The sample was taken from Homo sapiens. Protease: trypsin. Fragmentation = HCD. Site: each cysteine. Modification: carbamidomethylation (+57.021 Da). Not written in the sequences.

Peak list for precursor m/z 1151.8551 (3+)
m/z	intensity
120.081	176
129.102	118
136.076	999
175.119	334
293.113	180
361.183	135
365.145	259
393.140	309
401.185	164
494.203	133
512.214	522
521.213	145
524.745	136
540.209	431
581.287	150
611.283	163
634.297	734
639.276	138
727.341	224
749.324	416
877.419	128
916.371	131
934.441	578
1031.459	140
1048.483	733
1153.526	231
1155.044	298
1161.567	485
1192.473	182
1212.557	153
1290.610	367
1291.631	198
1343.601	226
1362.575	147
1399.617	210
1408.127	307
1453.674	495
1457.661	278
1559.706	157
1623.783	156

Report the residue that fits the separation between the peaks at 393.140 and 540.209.
The difference is 147.069, which corresponds to phenylalanine (F), residue mass 147.068.

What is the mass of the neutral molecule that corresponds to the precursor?
Multiplying (m/z − 1.00728) by 3 gives a neutral mass of 3452.543 Da.

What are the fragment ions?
{"120.08": "Imm-F", "136.08": "Imm-Y", "175.12": "y1", "293.11": "YE internal", "361.18": "y3", "365.15": "a4", "393.14": "b4", "512.21": "a5", "521.21": "y4", "524.75": "y9++", "540.21": "b5", "581.29": "y10++", "611.28": "a6", "634.30": "y5", "639.28": "b6", "727.34": "y12++", "749.32": "y6", "877.42": "y7", "934.44": "y8", "1031.46": "y9-NH3", "1048.48": "y9", "1155.04": "y20++", "1161.57": "y10", "1212.56": "y21++", "1290.61": "y11", "1343.60": "y23++", "1399.62": "y24-NH3++", "1408.13": "y24++", "1453.67": "y12", "1457.66": "y25++", "1559.71": "y27++", "1623.78": "y14"}

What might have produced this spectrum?
N[Deamidated]GYGFVEFDDLRDADDAVYELNGKDLCGER (0.99)

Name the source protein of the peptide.
Serine/arginine-rich splicing factor 4 (SRSF4, Q08170), residues 35 to 64.

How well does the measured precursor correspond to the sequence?
The theoretical m/z is 1151.8440, which gives an error of +9.6 ppm.